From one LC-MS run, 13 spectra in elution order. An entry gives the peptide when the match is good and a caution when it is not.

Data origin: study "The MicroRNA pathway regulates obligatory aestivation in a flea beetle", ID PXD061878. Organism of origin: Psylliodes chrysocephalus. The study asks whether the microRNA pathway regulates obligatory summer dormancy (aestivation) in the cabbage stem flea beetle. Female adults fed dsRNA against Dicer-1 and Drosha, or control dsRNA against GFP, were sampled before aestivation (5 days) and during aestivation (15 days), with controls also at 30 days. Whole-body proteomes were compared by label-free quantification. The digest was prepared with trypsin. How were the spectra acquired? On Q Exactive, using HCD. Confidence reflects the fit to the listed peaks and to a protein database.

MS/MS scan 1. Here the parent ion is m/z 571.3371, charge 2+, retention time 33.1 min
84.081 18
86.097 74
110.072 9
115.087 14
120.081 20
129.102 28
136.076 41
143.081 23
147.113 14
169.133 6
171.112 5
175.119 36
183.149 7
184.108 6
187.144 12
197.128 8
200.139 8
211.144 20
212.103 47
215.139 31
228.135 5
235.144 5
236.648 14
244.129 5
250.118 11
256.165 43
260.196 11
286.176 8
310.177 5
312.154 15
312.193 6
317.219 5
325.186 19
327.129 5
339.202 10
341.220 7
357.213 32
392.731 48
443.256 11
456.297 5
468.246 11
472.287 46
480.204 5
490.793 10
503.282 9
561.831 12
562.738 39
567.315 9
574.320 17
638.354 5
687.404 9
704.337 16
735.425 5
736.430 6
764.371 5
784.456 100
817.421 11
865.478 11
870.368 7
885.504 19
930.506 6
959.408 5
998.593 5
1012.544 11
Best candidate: AALTPLAGEVAK via the M+1 peak (prob. 99%)
Elemental formula: C51H89N13O16 | Intensity explained: 58% | Source protein: Elongation factor 1-delta (PSYICH_LOCUS4409, A0A9P0CMZ4) | Protein's organism: Psylliodes chrysocephalus
Labelled peaks: 147.113 -> y1 +K | 317.219 -> y3 +VA | 503.282 -> y5 +GE | 574.320 -> y6 +A | 687.404 -> y7 +L | 784.456 -> y8 +P | 392.731 -> y8++ | 885.504 -> y9 +T | 443.256 -> y9++ | 998.593 -> y10 +L | 143.081 -> b2 +AA | 256.165 -> b3 +L | 357.213 -> b4 +T | 129.102 -> y1-H2O | 200.139 -> y2-H2O | 490.793 -> y10-H2O++ | 339.202 -> b4-H2O | 115.087 -> a2 | 561.831 -> p-H2O++ | 171.112 -> internal-VA | 183.149 -> internal-PL-CO | 187.144 -> internal-LT-CO | 197.128 -> internal-LT-H2O | 211.144 -> internal-PL | 215.139 -> internal-LT | 286.176 -> internal-ALT | 312.193 -> internal-LTP | 468.246 -> internal-PLAGE | 567.315 -> internal-PLAGEV | 84.081 -> immonium K-NH3 | 86.097 -> immonium L/I

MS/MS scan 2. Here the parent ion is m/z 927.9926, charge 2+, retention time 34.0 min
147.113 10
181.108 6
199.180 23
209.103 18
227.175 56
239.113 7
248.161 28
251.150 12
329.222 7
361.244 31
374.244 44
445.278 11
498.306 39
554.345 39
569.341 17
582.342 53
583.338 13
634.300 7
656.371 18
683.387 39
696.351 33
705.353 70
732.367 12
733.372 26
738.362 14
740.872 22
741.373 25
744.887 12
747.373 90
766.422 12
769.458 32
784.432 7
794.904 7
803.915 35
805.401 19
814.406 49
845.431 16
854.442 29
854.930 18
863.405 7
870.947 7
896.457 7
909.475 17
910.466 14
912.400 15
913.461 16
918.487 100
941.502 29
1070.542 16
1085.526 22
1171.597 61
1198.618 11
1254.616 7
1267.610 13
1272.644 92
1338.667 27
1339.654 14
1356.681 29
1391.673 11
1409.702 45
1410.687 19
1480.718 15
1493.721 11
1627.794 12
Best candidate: LLFAHTTEGDLSAHITK via the M+1 peak (prob. 99%)
Elemental formula: C83H132N22O26 | Intensity explained: 85% | Source protein: Enolase-phosphatase E1 (PSYICH_LOCUS10819, A0A9P0GIT0) | Protein's organism: Psylliodes chrysocephalus
Labelled peaks: 147.113 -> y1 +K | 248.161 -> y2 +T | 361.244 -> y3 +I | 498.306 -> y4 +H | 569.341 -> y5 +A | 656.371 -> y6 +S | 769.458 -> y7 +L | 941.502 -> y9 +GD | 1070.542 -> y10 +E | 1171.597 -> y11 +T | 1272.644 -> y12 +T | 1409.702 -> y13 +H | 705.353 -> y13++ | 740.872 -> y14++ +A | 1627.794 -> y15 +F | 814.406 -> y15++ | 870.947 -> y16++ +L | 227.175 -> b2 +LL | 374.244 -> b3 +F | 445.278 -> b4 +A | 582.342 -> b5 +H | 683.387 -> b6 +T | 784.432 -> b7 +T | 1085.526 -> b10 +EGD | 1198.618 -> b11 +L | 1356.681 -> b13 +SA | 747.373 -> b14++ +H | 803.915 -> b15++ +I | 854.442 -> b16++ +T | 696.351 -> y13-H2O++ | 732.367 -> y14-NH3++ | 805.401 -> y15-H2O++ | 766.422 -> b7-H2O | 1338.667 -> b13-H2O | 738.362 -> b14-H2O++ | 794.904 -> b15-H2O++ | 845.431 -> b16-H2O++ | 199.180 -> a2 | 554.345 -> a5 | 918.487 -> p-H2O++ | 181.108 -> internal-AH-CO | 209.103 -> internal-AH | 239.113 -> internal-HT | 251.150 -> internal-HI | 741.373 -> y14++ iso1

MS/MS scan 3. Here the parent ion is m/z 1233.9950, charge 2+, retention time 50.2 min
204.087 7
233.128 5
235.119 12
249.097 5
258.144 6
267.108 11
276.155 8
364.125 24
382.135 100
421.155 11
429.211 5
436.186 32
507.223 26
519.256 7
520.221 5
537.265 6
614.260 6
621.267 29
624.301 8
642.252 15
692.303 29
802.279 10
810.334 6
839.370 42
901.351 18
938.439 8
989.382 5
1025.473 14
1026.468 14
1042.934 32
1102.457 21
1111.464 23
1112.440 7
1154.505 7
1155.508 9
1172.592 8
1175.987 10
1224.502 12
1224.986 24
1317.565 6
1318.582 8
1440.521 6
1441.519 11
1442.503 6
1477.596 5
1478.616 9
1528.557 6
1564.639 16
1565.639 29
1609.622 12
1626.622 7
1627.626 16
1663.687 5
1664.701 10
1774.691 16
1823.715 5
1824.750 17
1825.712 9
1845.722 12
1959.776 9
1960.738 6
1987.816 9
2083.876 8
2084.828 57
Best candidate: DEHPYC(cam)VSC(cam)YESVFANAC(cam)EK via the M+2 peak (prob. 99%)
Elemental formula: C104H149N27O37S3 | Intensity explained: 60% | Source protein: Four and a half LIM domains protein 2 (PSYICH_LOCUS9701, A0A9P0GF47) | Protein's organism: Psylliodes chrysocephalus
Labelled peaks: 276.155 -> y2 +EK | 436.186 -> y3 +C(cam) | 507.223 -> y4 +A | 621.267 -> y5 +N | 692.303 -> y6 +A | 839.370 -> y7 +F | 938.439 -> y8 +V | 1025.473 -> y9 +S | 1154.505 -> y10 +E | 1317.565 -> y11 +Y | 1477.596 -> y12 +C(cam) | 1564.639 -> y13 +S | 382.135 -> b3 +DEH | 642.252 -> b5 +PY | 802.279 -> b6 +C(cam) | 901.351 -> b7 +V | 1440.521 -> b11 | 1626.622 -> b13 +SV | 258.144 -> y2-H2O | 1102.457 -> y18-NH3++ | 364.125 -> b3-H2O | 614.260 -> a5 | 235.119 -> internal-HP | 249.097 -> internal-EH-H2O | 267.108 -> internal-EH | 421.155 -> internal-PYC(cam) | 520.221 -> internal-PYC(cam)V | 1026.468 -> y9 iso1 | 1155.508 -> y10 iso1 | 1441.519 -> b11 iso1 | 1565.639 -> y13 iso1 | 1627.626 -> b13 iso1

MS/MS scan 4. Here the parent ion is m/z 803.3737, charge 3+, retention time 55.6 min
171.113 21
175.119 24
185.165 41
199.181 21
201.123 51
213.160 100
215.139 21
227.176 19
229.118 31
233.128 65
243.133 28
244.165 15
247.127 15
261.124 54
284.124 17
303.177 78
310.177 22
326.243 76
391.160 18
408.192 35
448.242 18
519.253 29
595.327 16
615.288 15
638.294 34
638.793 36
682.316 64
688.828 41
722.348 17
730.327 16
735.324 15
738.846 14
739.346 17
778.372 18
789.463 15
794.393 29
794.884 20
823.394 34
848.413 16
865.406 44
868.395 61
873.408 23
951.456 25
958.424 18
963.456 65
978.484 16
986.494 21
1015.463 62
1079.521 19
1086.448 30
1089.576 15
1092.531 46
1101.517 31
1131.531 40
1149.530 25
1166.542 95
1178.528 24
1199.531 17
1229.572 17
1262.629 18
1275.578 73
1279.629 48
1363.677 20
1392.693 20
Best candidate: GYKQEEIDPAPYFWYTDQR via the M+2 peak (prob. 99%)
Elemental formula: C112H152N26O34 | Intensity explained: 33% | Source protein: Asparagine--tRNA ligase, cytoplasmic (PSYICH_LOCUS12245, A0A9P0D5D8) | Protein's organism: Psylliodes chrysocephalus
Labelled peaks: 175.119 -> y1 +R | 303.177 -> y2 +Q | 519.253 -> y4 +TD | 682.316 -> y5 +Y | 868.395 -> y6 +W | 1015.463 -> y7 +F | 1178.528 -> y8 +Y | 1275.578 -> y9 +P | 638.294 -> y9++ | 848.413 -> b7 | 1131.531 -> b10 +DPA | 1166.542 -> y18-NH3++ | 284.124 -> internal-DPA | 408.192 -> internal-PYF | 638.793 -> y9++ iso1

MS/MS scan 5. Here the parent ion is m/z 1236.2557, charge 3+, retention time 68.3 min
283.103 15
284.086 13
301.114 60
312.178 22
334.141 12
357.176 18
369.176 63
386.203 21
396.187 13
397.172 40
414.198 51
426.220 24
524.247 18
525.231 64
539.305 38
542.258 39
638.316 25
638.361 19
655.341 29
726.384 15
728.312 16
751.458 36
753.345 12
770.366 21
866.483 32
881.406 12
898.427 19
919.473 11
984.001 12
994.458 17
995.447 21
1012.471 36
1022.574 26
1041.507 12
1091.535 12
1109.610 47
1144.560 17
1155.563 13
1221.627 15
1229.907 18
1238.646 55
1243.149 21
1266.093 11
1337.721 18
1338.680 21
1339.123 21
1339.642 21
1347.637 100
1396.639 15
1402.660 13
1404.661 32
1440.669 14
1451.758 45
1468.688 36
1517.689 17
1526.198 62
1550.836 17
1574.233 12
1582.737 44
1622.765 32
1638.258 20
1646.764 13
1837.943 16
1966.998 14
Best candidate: QGDIQIDGANPSAEEVDEGTEVNVESGVDIVLNHR via the M+1 peak (prob. 99%)
Elemental formula: C153H245N45O62 | Intensity explained: 84% | Source protein: Translationally-controlled tumor protein homolog (PSYICH_LOCUS9064, A0A9P0GB22) | Protein's organism: Psylliodes chrysocephalus
Labelled peaks: 312.178 -> y2 +HR | 426.220 -> y3 +N | 539.305 -> y4 +L | 751.458 -> y6 +IV | 866.483 -> y7 +D | 1022.574 -> y9 +GV | 1109.610 -> y10 +S | 1238.646 -> y11 +E | 1337.721 -> y12 +V | 1451.758 -> y13 +N | 726.384 -> y13++ | 1550.836 -> y14 +V | 1837.943 -> y17 +GTE | 919.473 -> y17++ | 1966.998 -> y18 +E | 984.001 -> y18++ | 1041.507 -> y19++ +D | 1155.563 -> y21++ +EV | 1347.637 -> y25++ | 1404.661 -> y26++ +N | 1468.688 -> y28++ +GA | 1526.198 -> y29++ +D | 1582.737 -> y30++ +I | 1646.764 -> y31++ +Q | 301.114 -> b3 +QGD | 414.198 -> b4 +I | 542.258 -> b5 +Q | 655.341 -> b6 +I | 770.366 -> b7 +D | 898.427 -> b9 +GA | 1012.471 -> b10 +N | 1396.639 -> b14 | 1221.627 -> y11-NH3 | 1339.123 -> y25-NH3++ | 1517.689 -> y29-NH3++ | 1574.233 -> y30-NH3++ | 1638.258 -> y31-NH3++ | 283.103 -> b3-H2O | 284.086 -> b3-NH3 | 396.187 -> b4-H2O | 397.172 -> b4-NH3 | 524.247 -> b5-H2O | 525.231 -> b5-NH3 | 638.316 -> b6-NH3 | 753.345 -> b7-NH3 | 881.406 -> b9-NH3 | 994.458 -> b10-H2O | 995.447 -> b10-NH3 | 386.203 -> a4 | 1229.907 -> p-H2O+++ | 357.176 -> internal-DIQ

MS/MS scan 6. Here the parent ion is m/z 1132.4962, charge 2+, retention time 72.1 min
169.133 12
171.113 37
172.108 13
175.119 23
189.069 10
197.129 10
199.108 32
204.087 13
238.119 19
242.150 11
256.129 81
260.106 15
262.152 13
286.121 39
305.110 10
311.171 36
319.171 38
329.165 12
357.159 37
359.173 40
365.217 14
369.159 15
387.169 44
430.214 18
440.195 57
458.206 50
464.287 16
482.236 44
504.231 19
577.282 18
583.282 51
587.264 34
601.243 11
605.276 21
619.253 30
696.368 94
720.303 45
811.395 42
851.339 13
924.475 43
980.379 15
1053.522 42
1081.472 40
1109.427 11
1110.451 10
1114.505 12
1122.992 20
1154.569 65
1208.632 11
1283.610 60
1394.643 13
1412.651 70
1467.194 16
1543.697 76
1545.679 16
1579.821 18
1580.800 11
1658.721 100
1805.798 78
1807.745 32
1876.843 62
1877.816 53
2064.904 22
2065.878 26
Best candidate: TPGMAFDMEETELDLTYGSR via the M+1 peak (prob. 99%)
Elemental formula: C96H147N23O36S2 | Intensity explained: 82%
Labelled peaks: 175.119 -> y1 +R | 262.152 -> y2 +S | 319.171 -> y3 +G | 482.236 -> y4 +Y | 583.282 -> y5 +T | 696.368 -> y6 +L | 811.395 -> y7 +D | 924.475 -> y8 +L | 1053.522 -> y9 +E | 1154.569 -> y10 +T | 1283.610 -> y11 +E | 1412.651 -> y12 +E | 1543.697 -> y13 +M | 1658.721 -> y14 +D | 1805.798 -> y15 +F | 1876.843 -> y16 +A | 2064.904 -> y18 +GM | 1081.472 -> y19++ +P | 199.108 -> b2 +TP | 256.129 -> b3 +G | 387.169 -> b4 +M | 458.206 -> b5 +A | 605.276 -> b6 +F | 720.303 -> b7 +D | 851.339 -> b8 +M | 980.379 -> b9 +E | 1109.427 -> b10 +E | 1394.643 -> y12-H2O | 238.119 -> b3-H2O | 369.159 -> b4-H2O | 440.195 -> b5-H2O | 587.264 -> b6-H2O | 171.113 -> a2 | 359.173 -> a4 | 430.214 -> a5 | 577.282 -> a6 | 1122.992 -> p-H2O++ | 189.069 -> internal-GM | 260.106 -> internal-GMA | 286.121 -> internal-PGM | 357.159 -> internal-PGMA | 504.231 -> internal-PGMAF | 619.253 -> internal-PGMAFD

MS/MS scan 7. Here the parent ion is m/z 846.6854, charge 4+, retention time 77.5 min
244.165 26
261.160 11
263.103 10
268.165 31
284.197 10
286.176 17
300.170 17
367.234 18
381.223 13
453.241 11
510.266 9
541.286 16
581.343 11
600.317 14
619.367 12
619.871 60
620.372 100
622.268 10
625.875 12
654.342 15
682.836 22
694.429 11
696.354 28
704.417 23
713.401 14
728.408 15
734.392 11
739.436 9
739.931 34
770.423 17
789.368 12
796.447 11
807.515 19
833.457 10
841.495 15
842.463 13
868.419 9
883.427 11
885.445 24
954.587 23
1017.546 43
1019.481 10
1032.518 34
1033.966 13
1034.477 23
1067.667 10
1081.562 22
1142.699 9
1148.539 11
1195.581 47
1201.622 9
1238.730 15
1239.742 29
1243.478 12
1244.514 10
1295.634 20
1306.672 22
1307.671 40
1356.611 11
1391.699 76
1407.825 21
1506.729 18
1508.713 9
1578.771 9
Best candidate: LLKPGGQLFLTFGDETSADPVYFDFLEHPK via the M+2 peak (prob. 99%)
Elemental formula: C160H233N35O46 | Intensity explained: 35% | Source protein: Methyltransferase type 12 domain-containing protein (PSYICH_LOCUS7905, A0A9P0GBM7) | Protein's organism: Psylliodes chrysocephalus
Labelled peaks: 244.165 -> y2 +PK | 381.223 -> y3 +H | 510.266 -> y4 +E | 770.423 -> y6 +FL | 885.445 -> y7 +D | 1032.518 -> y8 +F | 1195.581 -> y9 +Y | 1391.699 -> y11 +PV | 696.354 -> y11++ | 1506.729 -> y12 +D | 883.427 -> y15++ +TSA | 1033.966 -> y18++ +GDE | 694.429 -> b7 | 807.515 -> b8 +L | 954.587 -> b9 +F | 1067.667 -> b10 +L | 1306.672 -> b24++ | 868.419 -> y7-NH3 | 600.317 -> internal-PGGQLF | 1034.477 -> y18++ iso1

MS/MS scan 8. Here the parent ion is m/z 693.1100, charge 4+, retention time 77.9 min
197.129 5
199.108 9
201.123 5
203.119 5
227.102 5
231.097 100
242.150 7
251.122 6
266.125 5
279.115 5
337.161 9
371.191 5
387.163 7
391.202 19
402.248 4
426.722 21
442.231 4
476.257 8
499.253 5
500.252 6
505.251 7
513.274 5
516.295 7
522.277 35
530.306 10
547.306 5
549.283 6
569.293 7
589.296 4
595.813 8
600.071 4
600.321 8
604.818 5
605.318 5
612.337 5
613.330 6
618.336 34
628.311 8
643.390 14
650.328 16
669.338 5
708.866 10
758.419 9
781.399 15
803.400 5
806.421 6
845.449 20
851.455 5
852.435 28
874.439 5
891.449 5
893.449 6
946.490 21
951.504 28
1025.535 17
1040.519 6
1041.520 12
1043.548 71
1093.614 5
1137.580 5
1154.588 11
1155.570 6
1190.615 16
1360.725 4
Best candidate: GHAAPALYAVWAEAGLFPTSDLQNLR via the M+1 peak (prob. 99%)
Elemental formula: C127H190N34O36 | Intensity explained: 61% | Source protein: transketolase (PSYICH_LOCUS4261, A0A9P0CRY4) | Protein's organism: Psylliodes chrysocephalus
Labelled peaks: 402.248 -> y3 +NLR | 530.306 -> y4 +Q | 643.390 -> y5 +L | 758.419 -> y6 +D | 845.449 -> y7 +S | 946.490 -> y8 +T | 1043.548 -> y9 +P | 522.277 -> y9++ | 1190.615 -> y10 +F | 595.813 -> y10++ | 1360.725 -> y12 +GL | 266.125 -> b3 +GHA | 337.161 -> b4 +A | 505.251 -> b6 +PA | 618.336 -> b7 +L | 781.399 -> b8 +Y | 391.202 -> b8++ | 852.435 -> b9 +A | 426.722 -> b9++ | 951.504 -> b10 +V | 476.257 -> b10++ | 1137.580 -> b11 +W | 569.293 -> b11++ | 604.818 -> b12++ +A | 669.338 -> b13++ +E | 513.274 -> y4-NH3 | 1025.535 -> y9-H2O | 600.321 -> b7-H2O | 199.108 -> internal-PT | 242.150 -> internal-LQ | 371.191 -> internal-EAGL | 605.318 -> b12++ iso1

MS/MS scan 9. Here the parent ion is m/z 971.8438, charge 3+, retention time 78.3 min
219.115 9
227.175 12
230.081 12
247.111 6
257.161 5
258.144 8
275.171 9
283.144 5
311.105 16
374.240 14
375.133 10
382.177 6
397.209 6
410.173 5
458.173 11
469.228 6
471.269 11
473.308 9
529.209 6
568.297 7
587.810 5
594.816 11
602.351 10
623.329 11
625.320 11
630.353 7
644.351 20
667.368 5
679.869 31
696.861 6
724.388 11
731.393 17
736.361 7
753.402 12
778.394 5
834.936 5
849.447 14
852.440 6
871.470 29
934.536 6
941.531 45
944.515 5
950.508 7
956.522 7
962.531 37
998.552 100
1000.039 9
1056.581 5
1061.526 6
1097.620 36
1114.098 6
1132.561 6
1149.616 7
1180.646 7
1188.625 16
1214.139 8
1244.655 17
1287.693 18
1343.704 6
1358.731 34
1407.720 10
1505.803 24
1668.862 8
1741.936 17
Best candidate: ILAGELDHLPEVAFYM(ox)VGPIEEVVQK via the M+1 peak (prob. 99%)
Elemental formula: C134H210N30O40S | Intensity explained: 74% | Source protein: ATP synthase subunit beta (PSYICH_LOCUS10510, A0A9P0GE64) | Protein's organism: Psylliodes chrysocephalus
Labelled peaks: 275.171 -> y2 +QK | 374.240 -> y3 +V | 473.308 -> y4 +V | 602.351 -> y5 +E | 731.393 -> y6 +E | 941.531 -> y8 +PI | 471.269 -> y8++ | 998.552 -> y9 +G | 1097.620 -> y10 +V | 1244.655 -> y11 +M(ox) | 1407.720 -> y12 +Y | 227.175 -> b2 +IL | 849.447 -> b8 | 962.531 -> b9 +L | 1188.625 -> b11 +PE | 594.816 -> b11++ | 1287.693 -> b12 +V | 644.351 -> b12++ | 1358.731 -> b13 +A | 679.869 -> b13++ | 1505.803 -> b14 +F | 753.402 -> b14++ | 1668.862 -> b15 +Y | 834.936 -> b15++ | 257.161 -> y2-H2O | 258.144 -> y2-NH3 | 944.515 -> b9-H2O | 934.536 -> a9 | 219.115 -> internal-M(ox)V-CO | 247.111 -> internal-M(ox)V | 311.105 -> internal-YM(ox) | 382.177 -> internal-AFY | 397.209 -> internal-PEVA | 410.173 -> internal-YM(ox)V | 458.173 -> internal-FYM(ox) | 469.228 -> internal-PIEE | 529.209 -> internal-AFYM(ox) | 568.297 -> internal-PIEEV | 667.368 -> internal-PIEEVV

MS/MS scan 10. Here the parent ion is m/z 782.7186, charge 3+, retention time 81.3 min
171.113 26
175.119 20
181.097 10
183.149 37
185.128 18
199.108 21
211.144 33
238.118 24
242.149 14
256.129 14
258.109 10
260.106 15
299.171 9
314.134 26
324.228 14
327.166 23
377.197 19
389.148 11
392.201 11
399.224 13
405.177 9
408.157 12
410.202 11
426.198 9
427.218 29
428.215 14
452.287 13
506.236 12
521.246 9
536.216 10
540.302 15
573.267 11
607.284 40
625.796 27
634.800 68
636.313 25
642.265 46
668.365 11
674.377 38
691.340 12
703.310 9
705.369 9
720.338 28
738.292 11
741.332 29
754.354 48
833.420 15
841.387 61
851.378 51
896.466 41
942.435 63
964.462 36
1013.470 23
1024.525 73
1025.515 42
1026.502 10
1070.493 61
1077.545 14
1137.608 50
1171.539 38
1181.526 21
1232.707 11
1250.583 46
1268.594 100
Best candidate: LAMQEFMILPTGATSFTEAMR via the M+1 peak (prob. 99%)
Elemental formula: C103H165N25O31S3 | Intensity explained: 66% | Source protein: Enolase (PSYICH_LOCUS12029, A0A9P0GK15) | Protein's organism: Psylliodes chrysocephalus
Labelled peaks: 175.119 -> y1 +R | 377.197 -> y3 +AM | 506.236 -> y4 +E | 607.284 -> y5 +T | 754.354 -> y6 +F | 841.387 -> y7 +S | 942.435 -> y8 +T | 1013.470 -> y9 +A | 1070.493 -> y10 +G | 1171.539 -> y11 +T | 1268.594 -> y12 +P | 634.800 -> y12++ | 691.340 -> y13++ +L | 185.128 -> b2 +LA | 573.267 -> b5 +MQE | 720.338 -> b6 +F | 851.378 -> b7 +M | 964.462 -> b8 +I | 1077.545 -> b9 +L | 1250.583 -> y12-H2O | 625.796 -> y12-H2O++ | 703.310 -> b6-NH3 | 171.113 -> internal-PT-CO | 181.097 -> internal-PT-H2O | 183.149 -> internal-LP-CO | 199.108 -> internal-PT | 211.144 -> internal-LP | 238.118 -> internal-PTG-H2O | 256.129 -> internal-PTG | 258.109 -> internal-QE | 260.106 -> internal-MQ | 324.228 -> internal-ILP | 327.166 -> internal-PTGA | 389.148 -> internal-MQE | 392.201 -> internal-FMI | 405.177 -> internal-QEF | 408.157 -> internal-EFM | 428.215 -> internal-PTGAT | 521.246 -> internal-EFMI | 536.216 -> internal-MQEF

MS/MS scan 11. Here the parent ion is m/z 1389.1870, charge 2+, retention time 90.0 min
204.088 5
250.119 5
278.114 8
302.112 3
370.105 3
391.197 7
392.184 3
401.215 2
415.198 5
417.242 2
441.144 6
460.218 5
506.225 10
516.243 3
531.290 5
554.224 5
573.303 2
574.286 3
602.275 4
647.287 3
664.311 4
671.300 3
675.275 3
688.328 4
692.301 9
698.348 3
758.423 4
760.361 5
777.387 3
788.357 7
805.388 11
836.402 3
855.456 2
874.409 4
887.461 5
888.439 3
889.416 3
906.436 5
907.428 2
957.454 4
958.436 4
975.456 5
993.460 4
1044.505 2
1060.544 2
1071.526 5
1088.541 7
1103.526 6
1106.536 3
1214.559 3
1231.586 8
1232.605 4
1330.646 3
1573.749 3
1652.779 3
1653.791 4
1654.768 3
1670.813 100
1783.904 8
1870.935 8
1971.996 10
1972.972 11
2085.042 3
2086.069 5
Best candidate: NYLDWLTSLPWGVQSEENLNLER via the M+1 peak (prob. 99%)
Elemental formula: C125H186N32O40 | Intensity explained: 73% | Source protein: Lon protease homolog (PSYICH_LOCUS650, A0A9P0G7C0) | Protein's organism: Psylliodes chrysocephalus
Labelled peaks: 417.242 -> y3 +LER | 531.290 -> y4 +N | 758.423 -> y6 +NL | 887.461 -> y7 +E | 1103.526 -> y9 +SE | 1231.586 -> y10 +Q | 1330.646 -> y11 +V | 1573.749 -> y13 +WG | 1670.813 -> y14 +P | 1783.904 -> y15 +L | 1870.935 -> y16 +S | 1971.996 -> y17 +T | 2085.042 -> y18 +L | 278.114 -> b2 +NY | 391.197 -> b3 +L | 506.225 -> b4 +D | 692.301 -> b5 +W | 805.388 -> b6 +L | 906.436 -> b7 +T | 993.460 -> b8 +S | 1106.536 -> b9 +L | 1214.559 -> y10-NH3 | 1652.779 -> y14-H2O | 1653.791 -> y14-NH3 | 675.275 -> b5-NH3 | 788.357 -> b6-NH3 | 888.439 -> b7-H2O | 889.416 -> b7-NH3 | 975.456 -> b8-H2O | 1088.541 -> b9-H2O | 250.119 -> a2 | 664.311 -> a5 | 302.112 -> internal-DW | 392.184 -> internal-YLD | 401.215 -> internal-WLT | 415.198 -> internal-LDW | 516.243 -> internal-DWLT

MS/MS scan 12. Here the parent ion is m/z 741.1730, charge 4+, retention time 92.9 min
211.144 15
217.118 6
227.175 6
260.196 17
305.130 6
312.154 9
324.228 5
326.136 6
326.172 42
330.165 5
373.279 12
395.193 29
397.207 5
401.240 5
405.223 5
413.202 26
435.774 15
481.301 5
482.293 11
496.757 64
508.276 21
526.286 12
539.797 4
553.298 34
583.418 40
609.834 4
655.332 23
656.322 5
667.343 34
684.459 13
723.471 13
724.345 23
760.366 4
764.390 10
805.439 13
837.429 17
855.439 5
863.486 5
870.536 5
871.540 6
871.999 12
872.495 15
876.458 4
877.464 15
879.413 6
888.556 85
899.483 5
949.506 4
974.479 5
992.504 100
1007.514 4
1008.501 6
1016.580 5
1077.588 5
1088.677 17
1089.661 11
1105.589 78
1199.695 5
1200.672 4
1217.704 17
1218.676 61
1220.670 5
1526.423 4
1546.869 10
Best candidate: LLTHSDPLDLLPVESIESIFGTPLILK via the M+1 peak (prob. 99%)
Elemental formula: C138H226N30O41 | Intensity explained: 79% | Source protein: GCS light chain (PSYICH_LOCUS11870, A0A9P0D6B0) | Protein's organism: Psylliodes chrysocephalus
Labelled peaks: 260.196 -> y2 +LK | 373.279 -> y3 +I | 583.418 -> y5 +PL | 684.459 -> y6 +T | 888.556 -> y8 +FG | 1088.677 -> y10 +SI | 1217.704 -> y11 +E | 1546.869 -> y14 +ESI | 871.999 -> y16++ +PV | 227.175 -> b2 +LL | 667.343 -> b6 | 764.390 -> b7 +P | 877.464 -> b8 +L | 992.504 -> b9 +D | 496.757 -> b9++ | 1105.589 -> b10 +L | 553.298 -> b10++ | 1218.676 -> b11 +L | 609.834 -> b11++ | 872.495 -> b16++ | 723.471 -> y7-H2O | 870.536 -> y8-H2O | 871.540 -> y8-NH3 | 435.774 -> y8-H2O++ | 1199.695 -> y11-H2O | 974.479 -> b9-H2O | 1200.672 -> b11-H2O | 863.486 -> b16-H2O++ | 1077.588 -> a10 | 211.144 -> internal-PL | 312.154 -> internal-ESI-H2O | 324.228 -> internal-LLP | 326.172 -> internal-DPL | 330.165 -> internal-ESI | 413.202 -> internal-SDPL | 526.286 -> internal-PVESI | 655.332 -> internal-PVESIE

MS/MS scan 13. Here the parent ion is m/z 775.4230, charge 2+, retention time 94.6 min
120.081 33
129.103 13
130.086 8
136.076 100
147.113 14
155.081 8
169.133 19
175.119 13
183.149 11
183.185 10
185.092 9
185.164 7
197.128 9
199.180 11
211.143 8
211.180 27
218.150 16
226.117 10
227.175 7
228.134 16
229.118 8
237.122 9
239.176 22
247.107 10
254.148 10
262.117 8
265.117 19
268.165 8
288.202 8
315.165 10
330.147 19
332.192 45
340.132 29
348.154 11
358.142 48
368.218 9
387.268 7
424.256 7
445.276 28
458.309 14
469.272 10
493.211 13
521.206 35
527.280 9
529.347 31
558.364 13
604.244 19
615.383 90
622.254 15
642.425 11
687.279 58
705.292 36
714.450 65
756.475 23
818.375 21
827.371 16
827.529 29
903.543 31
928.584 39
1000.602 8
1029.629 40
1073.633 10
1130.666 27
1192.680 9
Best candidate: C(pyrocam)TIYTTLVGLLNAK (prob. 40%)
Labelled peaks: 147.113 -> y1 +K | 218.150 -> y2 +A | 332.192 -> y3 +N | 445.276 -> y4 +L | 558.364 -> y5 +L | 615.383 -> y6 +G | 714.450 -> y7 +V | 827.529 -> y8 +L | 928.584 -> y9 +T | 1029.629 -> y10 +T | 358.142 -> b3 +C(pyrocam)TI | 521.206 -> b4 +Y | 622.254 -> b5 +T | 129.103 -> y1-H2O | 130.086 -> y1-NH3 | 315.165 -> y3-NH3 | 340.132 -> b3-H2O | 604.244 -> b5-H2O | 705.292 -> b6-H2O | 818.375 -> b7-H2O | 330.147 -> a3 | 493.211 -> a4 | 199.180 -> internal-LL-CO | 227.175 -> internal-LL | 228.134 -> internal-LN | 237.122 -> internal-YT-CO | 247.107 -> internal-YT-H2O | 265.117 -> internal-YT | 136.076 -> immonium Y